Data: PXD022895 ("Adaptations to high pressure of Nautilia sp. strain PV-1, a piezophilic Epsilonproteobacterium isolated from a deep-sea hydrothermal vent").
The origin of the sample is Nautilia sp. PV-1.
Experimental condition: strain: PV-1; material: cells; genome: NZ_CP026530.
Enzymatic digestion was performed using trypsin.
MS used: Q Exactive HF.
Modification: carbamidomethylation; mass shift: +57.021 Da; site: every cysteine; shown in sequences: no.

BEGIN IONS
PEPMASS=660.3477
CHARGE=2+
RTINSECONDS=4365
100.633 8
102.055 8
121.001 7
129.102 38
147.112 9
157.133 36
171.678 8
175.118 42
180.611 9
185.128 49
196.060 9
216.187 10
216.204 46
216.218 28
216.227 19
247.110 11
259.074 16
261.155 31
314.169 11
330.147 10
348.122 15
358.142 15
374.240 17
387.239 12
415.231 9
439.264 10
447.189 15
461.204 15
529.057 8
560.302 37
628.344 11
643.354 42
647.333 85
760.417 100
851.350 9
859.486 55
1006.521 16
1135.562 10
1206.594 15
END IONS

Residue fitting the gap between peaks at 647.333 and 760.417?
Measured gap 113.084 versus residue mass 113.084: a match to leucine or isoleucine (L/I).

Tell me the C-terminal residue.
It is lysine (K).

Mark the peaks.
760.42: y7, 647.33: y6, 859.49: y8, 185.13: b2, 129.10: y1-H2O, 560.30: y5, 157.13: a2, 261.16: y2, 374.24: y3, 1006.52: y9, 1206.59: y11, 447.19: internal AEM[Oxidation]V, 461.20: b4, 348.12: internal AEM[Oxidation], 628.34: precursor-CH4SO++, 247.11: internal M[Oxidation]V, 314.17: b3, 1135.56: y10, 147.11: y1, 102.06: imm(E)

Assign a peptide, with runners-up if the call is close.
* IAEM[Oxidation]VLSGEINK 99%

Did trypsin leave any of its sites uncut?
Count: 0.

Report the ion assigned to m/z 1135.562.
m/z: 1135.562 | Ion: y10 | Description: the last 10 residues (EMVLSGEINK), charge 1+